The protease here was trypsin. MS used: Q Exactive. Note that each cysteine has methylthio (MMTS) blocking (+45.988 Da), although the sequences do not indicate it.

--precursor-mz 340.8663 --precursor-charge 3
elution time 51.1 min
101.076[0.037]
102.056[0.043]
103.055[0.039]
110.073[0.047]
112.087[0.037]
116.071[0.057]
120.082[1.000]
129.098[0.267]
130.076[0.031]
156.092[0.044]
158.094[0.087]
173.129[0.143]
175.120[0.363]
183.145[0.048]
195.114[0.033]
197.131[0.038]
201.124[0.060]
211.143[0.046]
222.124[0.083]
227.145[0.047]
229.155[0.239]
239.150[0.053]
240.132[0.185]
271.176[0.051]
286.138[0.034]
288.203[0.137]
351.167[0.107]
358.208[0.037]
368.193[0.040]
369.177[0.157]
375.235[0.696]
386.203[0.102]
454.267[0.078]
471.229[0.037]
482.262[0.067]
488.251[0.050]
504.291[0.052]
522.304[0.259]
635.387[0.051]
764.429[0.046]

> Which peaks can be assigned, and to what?
y1 175.120, y2 288.203, y3 375.235, y4 522.304, y5 635.387, y6 764.429, b3 386.203, y1-17 158.094, y2-17 271.176, y4-18 504.291, b2-18 239.150, b2-17 240.132, b3-18 368.193, b3-17 369.177, b4-17 482.262, a3 358.208, int SL-28 173.129, int SL 201.124, E immonium 102.056, R-17 immonium 112.087, F immonium 120.082

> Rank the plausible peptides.
QKEIFSLR
Probability: 99%

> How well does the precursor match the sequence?
We calculate m/z 340.8661, so the error is +0.7 ppm.

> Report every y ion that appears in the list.
y1, y2, y3, y4, y5 and y6.

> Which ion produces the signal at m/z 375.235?
The peak at m/z 375.235 is the ion y3, which here means the last 3 residues (SLR), charge 1+.